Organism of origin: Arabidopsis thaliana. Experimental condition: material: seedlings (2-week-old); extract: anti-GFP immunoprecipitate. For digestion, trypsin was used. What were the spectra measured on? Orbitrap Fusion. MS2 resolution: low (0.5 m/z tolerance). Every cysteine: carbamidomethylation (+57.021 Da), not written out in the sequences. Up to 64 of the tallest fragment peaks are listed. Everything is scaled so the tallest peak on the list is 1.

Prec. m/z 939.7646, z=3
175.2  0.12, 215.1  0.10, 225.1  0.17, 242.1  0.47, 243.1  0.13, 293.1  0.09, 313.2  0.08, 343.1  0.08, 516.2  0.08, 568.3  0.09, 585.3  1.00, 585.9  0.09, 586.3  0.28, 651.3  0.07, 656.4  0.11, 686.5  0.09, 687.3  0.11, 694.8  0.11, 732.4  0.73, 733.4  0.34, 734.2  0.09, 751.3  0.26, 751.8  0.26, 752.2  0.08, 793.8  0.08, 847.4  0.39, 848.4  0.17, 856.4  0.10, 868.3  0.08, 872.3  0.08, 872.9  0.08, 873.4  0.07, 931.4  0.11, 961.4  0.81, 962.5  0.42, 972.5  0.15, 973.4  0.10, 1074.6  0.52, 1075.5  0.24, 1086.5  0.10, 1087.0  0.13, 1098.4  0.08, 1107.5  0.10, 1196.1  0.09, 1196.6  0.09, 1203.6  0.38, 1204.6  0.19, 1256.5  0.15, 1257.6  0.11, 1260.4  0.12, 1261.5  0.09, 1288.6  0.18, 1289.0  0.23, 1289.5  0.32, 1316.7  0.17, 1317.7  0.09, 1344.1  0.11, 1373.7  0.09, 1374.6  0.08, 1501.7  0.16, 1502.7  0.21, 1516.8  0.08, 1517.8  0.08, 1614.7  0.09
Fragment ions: y(5) 585.3 | y(8) 961.4 | y(6) 732.4 | y(9) 1074.6 | b(2) 242.1 | y(8) iso1 962.5 | y(7) 847.4 | y(10) 1203.6 | y(6) iso1 733.4 | b(13)^2 751.3 | y(9) iso1 1075.5 | y(22)^2 1289.0 | y(10) iso1 1204.6 | y(11) 1316.7 | b(2)-NH3 225.1 | y(7) iso1 848.4 | b(13) 1501.7 | y(1) 175.2 | y(23)-NH3^2 or y(23)-H2O^2 1344.1 | y(18)^2 1086.5 | y(5)-NH3 568.3 | y(5)^2 293.1 | b(14) 1614.7 | y(11) iso1 1317.7 | y(13) 1516.8 | b(3) 313.2 | y(3)-NH3 343.1 | y(13) iso1 1517.8 | b(15)^2 872.9 | b(11)^2 651.3
Call: IQADAM[Oxidation]PEHYEAELEINDFPQNAR (almost certain)
PTMs: oxidation on M6
Monoisotopic mass: 2816.2712 Da
Intensity explained: 65%
Bond coverage: 12 of 23
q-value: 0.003
Measured neutral mass: 2816.272 Da
Residues whose order the peaks leave open: I1-Q2, D4-M6, P7-E11, A12-E13, P20-A23